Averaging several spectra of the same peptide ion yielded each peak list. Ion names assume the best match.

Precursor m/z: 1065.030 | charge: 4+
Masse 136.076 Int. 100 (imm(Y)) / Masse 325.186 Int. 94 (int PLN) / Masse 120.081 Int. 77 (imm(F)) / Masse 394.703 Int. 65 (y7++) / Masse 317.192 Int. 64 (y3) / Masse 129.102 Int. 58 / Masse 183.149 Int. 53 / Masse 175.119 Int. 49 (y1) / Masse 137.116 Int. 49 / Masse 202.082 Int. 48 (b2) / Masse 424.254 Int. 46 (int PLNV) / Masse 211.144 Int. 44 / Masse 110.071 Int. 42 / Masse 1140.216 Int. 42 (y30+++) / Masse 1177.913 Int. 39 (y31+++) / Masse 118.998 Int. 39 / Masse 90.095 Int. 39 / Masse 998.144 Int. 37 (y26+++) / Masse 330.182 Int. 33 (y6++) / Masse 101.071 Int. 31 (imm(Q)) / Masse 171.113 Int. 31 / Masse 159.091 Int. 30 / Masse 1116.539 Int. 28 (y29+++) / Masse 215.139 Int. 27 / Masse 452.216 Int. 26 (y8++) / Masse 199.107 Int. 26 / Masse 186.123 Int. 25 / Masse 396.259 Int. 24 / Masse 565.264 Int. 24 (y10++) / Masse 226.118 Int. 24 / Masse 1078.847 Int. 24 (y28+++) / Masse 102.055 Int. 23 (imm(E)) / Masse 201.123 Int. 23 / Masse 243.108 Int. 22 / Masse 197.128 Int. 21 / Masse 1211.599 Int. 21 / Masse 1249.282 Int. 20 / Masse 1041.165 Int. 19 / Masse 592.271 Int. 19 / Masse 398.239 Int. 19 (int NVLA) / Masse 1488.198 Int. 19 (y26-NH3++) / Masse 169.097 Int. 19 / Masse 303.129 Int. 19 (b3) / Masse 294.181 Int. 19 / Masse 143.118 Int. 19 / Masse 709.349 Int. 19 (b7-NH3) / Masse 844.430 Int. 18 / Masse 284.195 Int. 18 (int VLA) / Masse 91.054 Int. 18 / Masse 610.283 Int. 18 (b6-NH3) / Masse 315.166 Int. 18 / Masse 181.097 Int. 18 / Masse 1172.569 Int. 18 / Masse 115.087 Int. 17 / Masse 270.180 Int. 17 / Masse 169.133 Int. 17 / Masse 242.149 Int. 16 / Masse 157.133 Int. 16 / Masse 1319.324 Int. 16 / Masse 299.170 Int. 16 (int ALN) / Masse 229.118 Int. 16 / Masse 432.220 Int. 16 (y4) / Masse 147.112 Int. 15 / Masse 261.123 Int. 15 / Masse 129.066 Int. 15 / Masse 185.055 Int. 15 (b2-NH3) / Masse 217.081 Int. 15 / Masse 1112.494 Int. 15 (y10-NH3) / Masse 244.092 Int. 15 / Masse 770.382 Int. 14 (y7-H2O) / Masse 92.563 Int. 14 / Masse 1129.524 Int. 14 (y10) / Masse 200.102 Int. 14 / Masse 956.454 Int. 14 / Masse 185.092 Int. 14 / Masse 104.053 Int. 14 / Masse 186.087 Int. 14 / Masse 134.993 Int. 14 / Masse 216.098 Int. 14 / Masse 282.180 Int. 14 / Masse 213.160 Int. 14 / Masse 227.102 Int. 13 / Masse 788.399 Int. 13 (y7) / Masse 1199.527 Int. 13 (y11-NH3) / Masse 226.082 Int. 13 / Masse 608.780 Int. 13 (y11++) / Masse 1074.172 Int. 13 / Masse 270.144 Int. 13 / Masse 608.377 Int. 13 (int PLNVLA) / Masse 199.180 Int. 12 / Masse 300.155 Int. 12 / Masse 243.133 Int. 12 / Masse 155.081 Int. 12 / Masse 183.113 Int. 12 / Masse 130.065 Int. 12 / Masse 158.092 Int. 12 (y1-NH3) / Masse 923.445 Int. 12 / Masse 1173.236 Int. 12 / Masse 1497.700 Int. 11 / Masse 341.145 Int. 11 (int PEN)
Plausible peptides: {"SNTPLNVLALNQPENIENRVNICYFALSPEDEARDAAR": "90%"}
Monoisotopic mass: 4256.0920 Da | Share of listed intensity explained: 47% | Cleavages seen: 15 of 37 | Species: Escherichia coli | Order not fixed by the main ion series: S1-N2, P4-V7, N11-Q12, P13-L27, P29-E30, A33-R34

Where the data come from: Species of origin: Escherichia coli. MS2 fragmentation method: HCD.